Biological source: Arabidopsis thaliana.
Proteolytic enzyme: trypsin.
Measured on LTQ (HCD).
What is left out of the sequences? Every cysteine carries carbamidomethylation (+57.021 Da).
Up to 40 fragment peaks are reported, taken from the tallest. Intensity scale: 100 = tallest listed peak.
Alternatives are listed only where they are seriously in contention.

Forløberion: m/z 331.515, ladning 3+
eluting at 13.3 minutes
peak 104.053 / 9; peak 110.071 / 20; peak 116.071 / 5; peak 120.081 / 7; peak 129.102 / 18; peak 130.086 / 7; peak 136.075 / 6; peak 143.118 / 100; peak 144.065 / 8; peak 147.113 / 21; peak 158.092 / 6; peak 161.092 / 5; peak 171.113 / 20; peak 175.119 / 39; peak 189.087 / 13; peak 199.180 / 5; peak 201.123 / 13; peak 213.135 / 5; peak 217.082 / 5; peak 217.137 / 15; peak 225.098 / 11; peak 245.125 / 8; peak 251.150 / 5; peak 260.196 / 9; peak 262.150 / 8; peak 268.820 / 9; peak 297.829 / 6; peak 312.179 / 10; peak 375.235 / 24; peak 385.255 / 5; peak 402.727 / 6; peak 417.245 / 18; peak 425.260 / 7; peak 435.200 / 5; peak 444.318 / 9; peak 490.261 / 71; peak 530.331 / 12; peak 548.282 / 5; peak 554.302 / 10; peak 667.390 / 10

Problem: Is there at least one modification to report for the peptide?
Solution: The answer is no.

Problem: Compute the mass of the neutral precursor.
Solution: 991.523 Da, i.e. (m/z − 1.00728) × 3.

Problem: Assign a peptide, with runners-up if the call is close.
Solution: TSHLELHR
How sure: secure, 99%
Next best: -

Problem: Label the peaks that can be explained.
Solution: y1 175.119, Imm-H 110.071, b2 189.087, y2 312.179, y4 554.302, y5 667.390, y6^3 268.820, y3 425.260, y1-NH3 158.092, y6^2 402.727, y7^3 297.829, y3^2 213.135, a2 161.092